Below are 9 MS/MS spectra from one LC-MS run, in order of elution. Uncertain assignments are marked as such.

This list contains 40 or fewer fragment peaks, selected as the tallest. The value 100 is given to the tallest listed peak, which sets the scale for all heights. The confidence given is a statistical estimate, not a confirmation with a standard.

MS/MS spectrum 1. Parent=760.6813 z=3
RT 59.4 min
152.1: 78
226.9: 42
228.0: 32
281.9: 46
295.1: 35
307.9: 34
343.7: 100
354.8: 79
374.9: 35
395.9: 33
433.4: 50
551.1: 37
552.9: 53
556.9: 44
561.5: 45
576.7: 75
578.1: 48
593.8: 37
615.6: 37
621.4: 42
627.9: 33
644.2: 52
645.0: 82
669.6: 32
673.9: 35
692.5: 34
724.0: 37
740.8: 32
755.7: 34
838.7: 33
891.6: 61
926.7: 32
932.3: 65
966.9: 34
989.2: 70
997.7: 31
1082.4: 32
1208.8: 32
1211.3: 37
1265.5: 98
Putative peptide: no confident match
Precursor neutral mass: 2279.022 Da

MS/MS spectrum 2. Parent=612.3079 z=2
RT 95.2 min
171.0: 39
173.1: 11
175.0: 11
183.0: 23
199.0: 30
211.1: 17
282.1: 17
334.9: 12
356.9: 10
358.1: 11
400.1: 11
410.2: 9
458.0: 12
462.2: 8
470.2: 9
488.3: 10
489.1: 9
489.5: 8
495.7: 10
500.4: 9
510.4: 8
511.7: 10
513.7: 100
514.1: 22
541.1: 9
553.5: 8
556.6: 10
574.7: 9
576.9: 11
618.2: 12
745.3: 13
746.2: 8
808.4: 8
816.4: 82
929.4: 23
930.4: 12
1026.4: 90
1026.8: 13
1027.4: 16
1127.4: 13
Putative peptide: no confident match
Precursor neutral mass: 1222.601 Da

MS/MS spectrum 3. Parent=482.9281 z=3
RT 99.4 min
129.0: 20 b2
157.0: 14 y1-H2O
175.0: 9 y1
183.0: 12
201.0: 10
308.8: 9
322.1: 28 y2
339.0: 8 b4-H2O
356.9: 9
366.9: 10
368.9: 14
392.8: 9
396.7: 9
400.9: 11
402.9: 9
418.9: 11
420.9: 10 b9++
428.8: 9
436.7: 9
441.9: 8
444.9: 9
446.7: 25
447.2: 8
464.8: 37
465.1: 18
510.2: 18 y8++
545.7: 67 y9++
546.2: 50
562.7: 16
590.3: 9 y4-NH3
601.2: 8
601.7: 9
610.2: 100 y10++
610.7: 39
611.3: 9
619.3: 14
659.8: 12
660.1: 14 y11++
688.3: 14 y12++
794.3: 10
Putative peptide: AGVEAGEIIREFR [probable, 95%]
Molecular formula: C63H103N19O20
Calculated mass: 1445.7627 Da
Error: -0.1 ppm
Precursor neutral mass: 1445.762 Da

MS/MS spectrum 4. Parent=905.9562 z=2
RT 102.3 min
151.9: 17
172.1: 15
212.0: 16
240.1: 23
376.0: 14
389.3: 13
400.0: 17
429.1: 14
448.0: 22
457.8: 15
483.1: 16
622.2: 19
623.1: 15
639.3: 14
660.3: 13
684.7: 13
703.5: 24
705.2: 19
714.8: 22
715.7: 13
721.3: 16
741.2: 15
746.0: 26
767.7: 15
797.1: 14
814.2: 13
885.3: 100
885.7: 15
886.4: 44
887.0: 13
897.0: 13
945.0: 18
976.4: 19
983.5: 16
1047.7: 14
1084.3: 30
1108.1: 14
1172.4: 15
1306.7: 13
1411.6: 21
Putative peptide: unassigned
Precursor neutral mass: 1809.898 Da

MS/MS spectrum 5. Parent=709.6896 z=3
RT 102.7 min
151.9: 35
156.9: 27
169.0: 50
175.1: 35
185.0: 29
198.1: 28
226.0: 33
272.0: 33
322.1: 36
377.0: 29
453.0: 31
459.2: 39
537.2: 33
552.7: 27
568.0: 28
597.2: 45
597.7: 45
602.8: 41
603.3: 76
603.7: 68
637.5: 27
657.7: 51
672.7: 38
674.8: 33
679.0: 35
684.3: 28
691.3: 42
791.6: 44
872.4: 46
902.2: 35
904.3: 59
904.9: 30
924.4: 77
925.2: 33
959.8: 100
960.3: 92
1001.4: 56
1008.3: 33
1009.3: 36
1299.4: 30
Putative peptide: unknown
Precursor neutral mass: 2126.047 Da

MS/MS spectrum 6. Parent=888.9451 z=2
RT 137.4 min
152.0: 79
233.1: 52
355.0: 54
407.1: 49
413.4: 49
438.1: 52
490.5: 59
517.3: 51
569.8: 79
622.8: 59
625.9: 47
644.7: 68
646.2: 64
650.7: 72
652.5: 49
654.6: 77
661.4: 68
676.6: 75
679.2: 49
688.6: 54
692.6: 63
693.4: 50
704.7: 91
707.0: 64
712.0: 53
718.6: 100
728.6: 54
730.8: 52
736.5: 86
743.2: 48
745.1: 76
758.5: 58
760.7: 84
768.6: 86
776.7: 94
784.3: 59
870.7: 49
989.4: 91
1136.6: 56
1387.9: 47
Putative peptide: none found
Precursor neutral mass: 1775.876 Da

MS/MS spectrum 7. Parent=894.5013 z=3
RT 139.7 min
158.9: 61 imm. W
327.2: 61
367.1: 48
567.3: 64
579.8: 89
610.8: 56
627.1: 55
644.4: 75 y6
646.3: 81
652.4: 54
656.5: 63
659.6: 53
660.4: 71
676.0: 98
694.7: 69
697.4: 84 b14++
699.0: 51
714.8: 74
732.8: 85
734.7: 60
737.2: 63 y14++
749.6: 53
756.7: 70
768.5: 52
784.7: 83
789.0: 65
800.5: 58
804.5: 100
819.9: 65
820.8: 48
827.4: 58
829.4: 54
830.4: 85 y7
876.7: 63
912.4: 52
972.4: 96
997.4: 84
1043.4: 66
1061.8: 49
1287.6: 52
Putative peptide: DLVLLAASLSLLLASVQGSWPNAQKS [outside chance, 30%]; else other [favoured, 70%]
Precursor neutral mass: 2680.482 Da

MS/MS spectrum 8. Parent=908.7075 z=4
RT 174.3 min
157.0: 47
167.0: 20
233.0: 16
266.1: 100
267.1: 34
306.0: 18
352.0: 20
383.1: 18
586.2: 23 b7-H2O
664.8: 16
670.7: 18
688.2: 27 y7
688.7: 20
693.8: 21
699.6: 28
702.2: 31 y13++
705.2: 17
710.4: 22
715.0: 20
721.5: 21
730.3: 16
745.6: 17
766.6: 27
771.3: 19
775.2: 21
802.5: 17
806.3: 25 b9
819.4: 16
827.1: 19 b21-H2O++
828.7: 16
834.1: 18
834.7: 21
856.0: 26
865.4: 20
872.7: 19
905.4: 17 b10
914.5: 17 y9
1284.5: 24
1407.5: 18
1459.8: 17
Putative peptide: FGVSAAAMAVAAAPGAGGAAAAEEQTEFNVILAEVGANK [uncertain, 60%]; else other [uncertain, 40%]
Precursor neutral mass: 3630.801 Da

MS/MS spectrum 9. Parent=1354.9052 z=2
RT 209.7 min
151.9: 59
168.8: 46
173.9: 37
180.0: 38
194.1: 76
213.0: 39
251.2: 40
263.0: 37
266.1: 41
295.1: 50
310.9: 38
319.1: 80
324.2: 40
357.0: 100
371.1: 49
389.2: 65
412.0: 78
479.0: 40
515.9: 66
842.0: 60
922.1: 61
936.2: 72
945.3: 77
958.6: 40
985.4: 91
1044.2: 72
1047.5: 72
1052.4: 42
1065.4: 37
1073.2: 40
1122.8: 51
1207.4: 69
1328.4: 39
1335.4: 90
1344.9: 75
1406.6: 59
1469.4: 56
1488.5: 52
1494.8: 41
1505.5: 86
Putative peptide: none found
Precursor neutral mass: 2707.796 Da

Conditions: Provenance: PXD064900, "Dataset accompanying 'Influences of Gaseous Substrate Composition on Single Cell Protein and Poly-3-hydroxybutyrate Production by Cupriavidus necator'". Sample species: Cupriavidus necator H16. Cupriavidus necator was grown in bioreactors on different H2:CO2 gas ratios (1:1, 3:1, 8:1) to study single cell protein and PHB production. Cell pellets were sampled on days 0, 1 and 7 for label-free proteomics to compare protein expression across gas ratios and time. Sample conditions: strain: H16 (ATCC 17699); material: cell pellet; medium: defined minimal medium DSM 55 modified. Digestion: trypsin. Note that the instrument was Orbitrap Fusion Lumos. The fragment scans are low resolution (about ±0.5 m/z).